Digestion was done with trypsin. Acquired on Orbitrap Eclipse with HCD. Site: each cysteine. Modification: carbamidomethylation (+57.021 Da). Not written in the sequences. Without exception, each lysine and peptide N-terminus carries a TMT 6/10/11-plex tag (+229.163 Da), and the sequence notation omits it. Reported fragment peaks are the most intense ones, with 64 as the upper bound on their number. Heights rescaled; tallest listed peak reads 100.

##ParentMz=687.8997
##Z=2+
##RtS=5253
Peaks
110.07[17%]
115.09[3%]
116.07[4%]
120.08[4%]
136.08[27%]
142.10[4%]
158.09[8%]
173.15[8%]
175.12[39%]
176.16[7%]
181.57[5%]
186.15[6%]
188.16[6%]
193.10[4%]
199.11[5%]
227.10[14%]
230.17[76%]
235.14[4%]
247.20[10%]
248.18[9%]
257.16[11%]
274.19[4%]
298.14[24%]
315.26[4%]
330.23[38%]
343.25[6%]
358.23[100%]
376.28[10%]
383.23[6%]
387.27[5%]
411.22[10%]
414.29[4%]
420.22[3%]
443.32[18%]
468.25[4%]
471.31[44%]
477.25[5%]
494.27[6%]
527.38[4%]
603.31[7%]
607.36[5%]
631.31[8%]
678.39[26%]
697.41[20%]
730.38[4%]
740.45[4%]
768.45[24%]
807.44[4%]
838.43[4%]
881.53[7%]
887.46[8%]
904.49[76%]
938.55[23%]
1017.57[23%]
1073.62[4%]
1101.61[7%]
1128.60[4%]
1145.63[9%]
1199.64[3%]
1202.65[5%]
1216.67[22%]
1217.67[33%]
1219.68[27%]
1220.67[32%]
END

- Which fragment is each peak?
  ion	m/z
imm Y	136.08
y1-17	158.09
y1	175.12
int PE-28	199.11
int PE	227.10
cleaved tag	230.17
y2-17	257.16
y2	274.19
int PEA	298.14
a1	330.23
b1	358.23
int IPEA	411.22
y3-17	420.22
a2	443.32
int PEALG	468.25
b2	471.31
y4-17	477.25
y4	494.27
y5	607.36
int PEALGY	631.31
y6	678.39
b4	697.41
a5	740.45
b5	768.45
y7	807.44
b6	881.53
y8-17	887.46
y8	904.49
b7	938.55
y9	1017.57
a8	1073.62
b8	1101.61

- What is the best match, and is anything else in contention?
  QIPEALGYVR - secure

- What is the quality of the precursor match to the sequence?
  With a calculated m/z of 687.9008, the error comes to -1.6 ppm.

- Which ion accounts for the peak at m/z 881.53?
  The peak at m/z 881.53 is the ion b6, which here means the first 6 residues (QIPEAL), charge 1+.